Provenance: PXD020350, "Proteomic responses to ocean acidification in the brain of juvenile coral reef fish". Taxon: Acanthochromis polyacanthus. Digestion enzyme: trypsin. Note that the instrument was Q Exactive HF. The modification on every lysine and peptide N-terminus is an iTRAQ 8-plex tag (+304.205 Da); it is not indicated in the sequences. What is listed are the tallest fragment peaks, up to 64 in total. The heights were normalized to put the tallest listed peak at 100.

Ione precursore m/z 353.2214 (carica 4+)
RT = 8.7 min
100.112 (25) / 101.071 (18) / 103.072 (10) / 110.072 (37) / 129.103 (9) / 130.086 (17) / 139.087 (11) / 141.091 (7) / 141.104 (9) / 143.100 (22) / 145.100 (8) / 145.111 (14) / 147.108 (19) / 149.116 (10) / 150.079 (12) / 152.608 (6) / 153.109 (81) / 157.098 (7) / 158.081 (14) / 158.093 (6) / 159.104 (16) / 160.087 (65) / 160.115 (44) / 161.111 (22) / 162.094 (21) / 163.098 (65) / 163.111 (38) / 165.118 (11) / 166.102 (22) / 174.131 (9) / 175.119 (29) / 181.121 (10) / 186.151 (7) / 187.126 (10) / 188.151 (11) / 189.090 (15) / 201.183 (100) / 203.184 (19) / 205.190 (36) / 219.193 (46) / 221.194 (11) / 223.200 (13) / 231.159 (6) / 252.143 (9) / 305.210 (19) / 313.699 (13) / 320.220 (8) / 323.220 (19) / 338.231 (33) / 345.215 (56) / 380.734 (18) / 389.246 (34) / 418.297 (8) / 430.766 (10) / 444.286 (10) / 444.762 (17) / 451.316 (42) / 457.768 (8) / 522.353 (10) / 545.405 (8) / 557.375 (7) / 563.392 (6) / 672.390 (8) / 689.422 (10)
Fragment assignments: y1 at 451.316 | y2 at 522.353 | b1^2 at 231.159 | b3 at 689.422 | b3^2 at 345.215 | b4^2 at 380.734 | b5^2 at 444.762 | b2-17 at 557.375 | b3-17 at 672.390 | imm. Q at 101.071 | tag ion at 305.210
Peptide candidates:
1. RLDAQAK, 0.90
PTMs: only the fixed ones | Calculated mass: 1408.8612 Da | Precursor mass error: -3.3 ppm | Bonds covered: 5 of 6 | Source protein: Apolipoprotein A-I-1-like (A0A3Q1F658) | Residues: 181-187 | Taxon: Acanthochromis polyacanthus | Precursor neutral mass: 1408.856 Da | Residues the ladder does not order: L2-D3